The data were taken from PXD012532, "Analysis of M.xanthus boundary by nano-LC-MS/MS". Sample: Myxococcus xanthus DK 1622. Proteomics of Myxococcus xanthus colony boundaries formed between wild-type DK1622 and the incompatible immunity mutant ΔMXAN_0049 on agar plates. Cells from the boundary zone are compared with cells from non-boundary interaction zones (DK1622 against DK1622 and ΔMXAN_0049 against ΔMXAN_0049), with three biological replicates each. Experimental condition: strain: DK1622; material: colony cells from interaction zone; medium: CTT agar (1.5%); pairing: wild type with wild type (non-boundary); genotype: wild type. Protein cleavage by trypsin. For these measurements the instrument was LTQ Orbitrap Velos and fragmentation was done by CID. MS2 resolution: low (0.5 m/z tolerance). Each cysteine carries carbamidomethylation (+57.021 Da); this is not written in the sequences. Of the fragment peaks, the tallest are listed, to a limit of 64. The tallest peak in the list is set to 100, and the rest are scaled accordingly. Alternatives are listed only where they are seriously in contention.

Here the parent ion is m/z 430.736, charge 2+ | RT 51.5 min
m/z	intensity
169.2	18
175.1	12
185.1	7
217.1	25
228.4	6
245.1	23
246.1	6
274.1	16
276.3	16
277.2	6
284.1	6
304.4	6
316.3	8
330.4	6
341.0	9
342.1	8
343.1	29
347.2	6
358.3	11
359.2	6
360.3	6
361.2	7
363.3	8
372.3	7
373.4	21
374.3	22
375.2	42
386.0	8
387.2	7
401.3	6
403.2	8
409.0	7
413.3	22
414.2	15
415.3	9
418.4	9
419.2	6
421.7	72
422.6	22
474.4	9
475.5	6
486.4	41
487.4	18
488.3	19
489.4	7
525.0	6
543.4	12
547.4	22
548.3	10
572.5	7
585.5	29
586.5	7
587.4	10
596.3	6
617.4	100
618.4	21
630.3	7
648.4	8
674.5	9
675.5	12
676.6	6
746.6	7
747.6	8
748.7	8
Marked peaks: 175.1 y(1), 274.1 y(2), 276.3 b(2), 347.2 a(3), 373.4 y(3), 375.2 b(3), 421.7 precursor-H2O++, 486.4 y(4), 488.3 b(4), 489.4 b(4) iso1, 585.5 y(5), 586.5 y(5) iso1, 587.4 b(5)
Top candidate: CDVLVVR, very high, 98%
PTMs: only the fixed ones
Theoretical neutral mass: 859.4586 Da
Matched intensity: 32%
Bond coverage: 5 of 6
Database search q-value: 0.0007
From protein: Universal stress family protein (MXAN_5113, Q1D256)
Position in protein: 290-296
Observed mass: 859.457 Da